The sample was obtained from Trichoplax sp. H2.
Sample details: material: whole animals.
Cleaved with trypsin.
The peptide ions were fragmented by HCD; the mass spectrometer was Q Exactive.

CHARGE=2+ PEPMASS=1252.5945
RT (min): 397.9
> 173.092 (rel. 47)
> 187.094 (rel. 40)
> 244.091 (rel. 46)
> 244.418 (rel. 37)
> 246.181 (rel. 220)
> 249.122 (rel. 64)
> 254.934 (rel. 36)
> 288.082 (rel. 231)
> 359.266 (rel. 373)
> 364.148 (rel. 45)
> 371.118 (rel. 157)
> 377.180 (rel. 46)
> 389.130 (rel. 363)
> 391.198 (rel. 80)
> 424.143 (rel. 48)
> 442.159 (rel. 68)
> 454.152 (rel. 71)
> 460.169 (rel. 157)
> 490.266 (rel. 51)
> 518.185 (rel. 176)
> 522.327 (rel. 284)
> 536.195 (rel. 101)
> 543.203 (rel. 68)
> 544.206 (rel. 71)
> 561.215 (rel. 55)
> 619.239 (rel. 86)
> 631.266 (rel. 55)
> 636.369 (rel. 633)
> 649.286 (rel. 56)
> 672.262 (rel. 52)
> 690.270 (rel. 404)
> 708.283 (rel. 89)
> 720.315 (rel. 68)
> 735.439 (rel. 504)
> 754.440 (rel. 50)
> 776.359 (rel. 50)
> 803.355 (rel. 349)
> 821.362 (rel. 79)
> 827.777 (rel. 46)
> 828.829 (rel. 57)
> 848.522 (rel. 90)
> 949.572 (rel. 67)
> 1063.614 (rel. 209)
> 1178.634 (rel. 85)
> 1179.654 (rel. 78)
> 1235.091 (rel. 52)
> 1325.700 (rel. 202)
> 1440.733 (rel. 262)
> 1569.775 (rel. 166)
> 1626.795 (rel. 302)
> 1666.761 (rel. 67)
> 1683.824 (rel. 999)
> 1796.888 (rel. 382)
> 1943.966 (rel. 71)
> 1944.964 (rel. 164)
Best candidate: ATN[Deamidated]GDTFLGGEDFDNTIVNYLVK - 0.95
Mods: deamidation on N3 | Formula: C111H166N26O40 | Monoisotopic mass: 2503.1755 Da | Intensity explained: 81% | Bonds covered: 18 of 22 | Measured neutral mass: 2503.174 Da | Order not shown by the fragments: A1-T2, N3-D5, V22-K23
Explained peaks: y2 +VK 246.181, y3 +L 359.266, y4 +Y 522.327, y5 +N 636.369, y6 +V 735.439, y7 +I 848.522, y8 +T 949.572, y9 +N 1063.614, y10 +D 1178.634, y11 +F 1325.700, y12 +D 1440.733, y13 +E 1569.775, y14 +G 1626.795, y15 +G 1683.824, y16 +L 1796.888, y17 +F 1943.966, b2 +AT 173.092, b5 +N[Deamidated]GD 460.169, b6 +T 561.215, b7 +F 708.283, b8 +L 821.362, b5-H2O 442.159, b6-H2O 543.203, b7-H2O 690.270, b8-H2O 803.355, GGE internal 244.091, TF internal 249.122, N[Deamidated]GD internal 288.082, DTF internal 364.148, VNY internal 377.180, TN[Deamidated]GD internal 389.130, NYL internal 391.198, IVNY internal 490.266